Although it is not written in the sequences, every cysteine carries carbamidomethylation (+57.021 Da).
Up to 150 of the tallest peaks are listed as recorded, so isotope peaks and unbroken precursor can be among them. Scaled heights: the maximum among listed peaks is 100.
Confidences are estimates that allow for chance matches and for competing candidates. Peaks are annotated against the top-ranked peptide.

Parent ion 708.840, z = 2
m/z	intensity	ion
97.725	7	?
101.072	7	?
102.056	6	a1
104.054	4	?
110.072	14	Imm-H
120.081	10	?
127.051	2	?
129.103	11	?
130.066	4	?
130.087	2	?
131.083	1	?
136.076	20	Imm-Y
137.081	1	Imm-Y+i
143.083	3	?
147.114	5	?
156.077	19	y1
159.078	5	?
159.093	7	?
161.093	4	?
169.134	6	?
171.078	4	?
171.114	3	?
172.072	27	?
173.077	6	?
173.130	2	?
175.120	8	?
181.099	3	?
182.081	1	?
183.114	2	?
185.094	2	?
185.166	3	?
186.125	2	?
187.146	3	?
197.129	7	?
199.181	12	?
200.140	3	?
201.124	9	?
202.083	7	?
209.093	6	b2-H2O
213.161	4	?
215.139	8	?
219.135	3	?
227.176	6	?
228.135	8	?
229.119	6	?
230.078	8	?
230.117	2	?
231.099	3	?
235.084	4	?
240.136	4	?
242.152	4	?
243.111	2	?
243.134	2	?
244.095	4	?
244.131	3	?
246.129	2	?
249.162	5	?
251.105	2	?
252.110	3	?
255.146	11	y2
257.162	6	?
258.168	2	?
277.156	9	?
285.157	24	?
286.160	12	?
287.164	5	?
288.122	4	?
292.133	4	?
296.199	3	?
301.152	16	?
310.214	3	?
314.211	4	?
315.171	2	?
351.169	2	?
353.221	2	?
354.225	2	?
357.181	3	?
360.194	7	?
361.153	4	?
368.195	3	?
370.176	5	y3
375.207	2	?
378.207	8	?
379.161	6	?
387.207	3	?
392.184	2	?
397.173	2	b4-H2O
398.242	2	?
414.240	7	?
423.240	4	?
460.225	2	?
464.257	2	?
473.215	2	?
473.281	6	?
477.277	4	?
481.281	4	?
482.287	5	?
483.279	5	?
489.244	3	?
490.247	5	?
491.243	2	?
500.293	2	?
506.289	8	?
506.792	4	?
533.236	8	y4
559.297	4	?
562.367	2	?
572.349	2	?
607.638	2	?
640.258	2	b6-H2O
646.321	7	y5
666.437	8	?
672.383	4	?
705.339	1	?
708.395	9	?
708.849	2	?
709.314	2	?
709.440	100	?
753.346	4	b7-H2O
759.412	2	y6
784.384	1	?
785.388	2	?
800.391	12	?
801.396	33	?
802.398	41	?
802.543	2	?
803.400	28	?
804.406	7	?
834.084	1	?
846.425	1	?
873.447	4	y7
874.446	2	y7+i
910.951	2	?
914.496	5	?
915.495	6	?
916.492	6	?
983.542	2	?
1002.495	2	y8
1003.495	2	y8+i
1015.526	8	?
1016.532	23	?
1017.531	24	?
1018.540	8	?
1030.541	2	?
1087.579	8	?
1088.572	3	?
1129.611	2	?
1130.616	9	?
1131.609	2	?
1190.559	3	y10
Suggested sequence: EPSTENLLYDVH
Assignment confidence: 0.98
Formula: C62H93N15O23
Monoisotopic mass: 1415.6569 Da
Bond coverage: 9 of 11
Source protein: Gelsolin-like domain-containing protein (NEMVEDRAFT_v1g98476, A7RZ88)
Order not fixed by the main ion series: E1-P2, S3-T4

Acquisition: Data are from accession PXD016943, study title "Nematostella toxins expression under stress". Sample from Nematostella vectensis. Conditions of this sample: material: whole polyps (3 females pooled); strain: North Carolina population; treatment: control (20 °C, normal conditions). Proteolysis was carried out with trypsin. Precursors were fragmented using HCD; instrument: Q Exactive.